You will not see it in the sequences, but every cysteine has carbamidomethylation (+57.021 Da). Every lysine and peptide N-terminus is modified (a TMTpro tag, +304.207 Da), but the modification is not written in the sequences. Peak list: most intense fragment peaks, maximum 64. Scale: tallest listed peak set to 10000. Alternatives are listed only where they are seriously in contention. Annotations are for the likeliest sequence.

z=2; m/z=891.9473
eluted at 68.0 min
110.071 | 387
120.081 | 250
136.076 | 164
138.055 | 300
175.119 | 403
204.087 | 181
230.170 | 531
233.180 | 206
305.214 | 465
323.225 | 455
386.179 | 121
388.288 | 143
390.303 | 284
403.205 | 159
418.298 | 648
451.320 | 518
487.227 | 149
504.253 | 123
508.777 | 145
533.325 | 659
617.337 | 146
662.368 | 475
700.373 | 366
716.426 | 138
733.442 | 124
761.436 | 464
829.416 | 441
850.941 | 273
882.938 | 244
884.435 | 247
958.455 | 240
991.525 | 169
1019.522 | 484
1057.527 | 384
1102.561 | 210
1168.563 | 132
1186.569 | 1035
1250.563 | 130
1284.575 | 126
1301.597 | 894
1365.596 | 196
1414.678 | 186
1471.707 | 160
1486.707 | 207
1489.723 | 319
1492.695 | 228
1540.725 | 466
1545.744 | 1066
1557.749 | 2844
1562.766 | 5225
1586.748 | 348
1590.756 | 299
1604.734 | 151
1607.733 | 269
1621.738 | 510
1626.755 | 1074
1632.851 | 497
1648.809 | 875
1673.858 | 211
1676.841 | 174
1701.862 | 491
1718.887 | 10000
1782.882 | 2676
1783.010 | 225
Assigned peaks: y1 at 175.119 | y3 at 403.205 | y4 at 504.253 | y5 at 617.337 | y10 at 1250.563 | y11 at 1365.596 | b1 at 418.298 | b2 at 533.325 | b3 at 662.368 | b4 at 761.436 | b6 at 1019.522 | y3-NH3 at 386.179 | y4-NH3 at 487.227 | y6-CH4SO at 700.373 | y7-CH4SO at 829.416 | y8-CH4SO at 958.455 | y9-CH4SO at 1057.527 | y10-CH4SO at 1186.569 | y11-CH4SO at 1301.597 | b7-CH4SO at 1102.561 | b11-H2O at 1590.756 | a1 at 390.303 | a4 at 733.442 | a6 at 991.525 | precursor-H2O++ at 882.938 | precursor at 1782.882 | tag ion at 305.214
Candidate: IDEVEEM(ox)LTNNR
Posterior probability: 90%
Mods: oxidation on M7
Calculated mass: 1781.8790 Da
Precursor error: +0.6 ppm
Source protein: NADH dehydrogenase [ubiquinone] iron-sulfur protein 2, mitochondrial (Ndufs2, Q641Y2)
Location: 255-266
Precursor neutral mass: 1781.880 Da
Order not fixed by the main ion series: none

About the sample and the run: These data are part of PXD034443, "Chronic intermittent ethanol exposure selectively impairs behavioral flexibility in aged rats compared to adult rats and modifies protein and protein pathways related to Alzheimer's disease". The specimen is from Rattus norvegicus. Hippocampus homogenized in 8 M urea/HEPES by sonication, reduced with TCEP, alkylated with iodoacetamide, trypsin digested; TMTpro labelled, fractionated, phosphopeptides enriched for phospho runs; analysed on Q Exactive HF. Enzyme: trypsin. Acquired on Q Exactive HF.